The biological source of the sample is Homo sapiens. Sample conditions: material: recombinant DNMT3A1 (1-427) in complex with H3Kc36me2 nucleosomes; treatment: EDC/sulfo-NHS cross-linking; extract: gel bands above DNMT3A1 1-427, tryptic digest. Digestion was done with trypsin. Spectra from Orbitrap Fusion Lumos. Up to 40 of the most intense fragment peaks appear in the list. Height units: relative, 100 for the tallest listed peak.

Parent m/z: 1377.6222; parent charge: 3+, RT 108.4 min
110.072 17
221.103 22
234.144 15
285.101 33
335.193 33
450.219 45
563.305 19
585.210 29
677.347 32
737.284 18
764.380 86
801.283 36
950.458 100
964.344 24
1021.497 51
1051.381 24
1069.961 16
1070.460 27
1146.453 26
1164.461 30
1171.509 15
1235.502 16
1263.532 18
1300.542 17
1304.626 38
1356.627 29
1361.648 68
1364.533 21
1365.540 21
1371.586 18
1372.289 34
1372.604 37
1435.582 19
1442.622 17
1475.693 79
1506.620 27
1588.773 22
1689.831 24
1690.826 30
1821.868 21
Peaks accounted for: 234.144 = y2+ +SK; 335.193 = y3+ +T; 450.219 = y4+ +D; 563.305 = y5+ +I; 677.347 = y6+ +N; 764.380 = y7+ +S; 950.458 = y8+ +W; 1021.497 = y9+ +A; 1304.626 = y11+ +PW; 1361.648 = y12+ +G; 1475.693 = y13+ +N; 1588.773 = y14+ +I; 1689.831 = y15+ +T; 285.101 = b2+ +HM(ox); 585.210 = b5+ +NAD; 801.283 = b7+ +TD; 964.344 = b8+ +Y; 1051.381 = b9+ +S; 1164.461 = b10+ +I; 1235.502 = b11+ +A; 1364.533 = b12+ +E; 1435.582 = b13+ +A; 1506.620 = b14+ +A; 1069.961 = b19++; 221.103 = b2-CH4SO+; 737.284 = b7-CH4SO+; 1146.453 = b10-H2O+; 1171.509 = b11-CH4SO+; 1300.542 = b12-CH4SO+; 1371.586 = b13-CH4SO+; 1442.622 = b14-CH4SO+; 1263.532 = b23-NH3++; 110.072 = imm(H); 1070.460 = b19++ iso1; 1365.540 = b12+ iso1; 1690.826 = y15+ iso1
Putative IDs:
- HM(ox)NADTDYSIAEAAFNK(cam)GETAMTINGPWAWSNIDTSK 50%
- HM(ox)NADTDYSIAEAAFNKGE(cam)TAMTINGPWAWSNIDTSK 20%
Positional isomers that this scan does not fully resolve.
Neutral mass: 4129.845 Da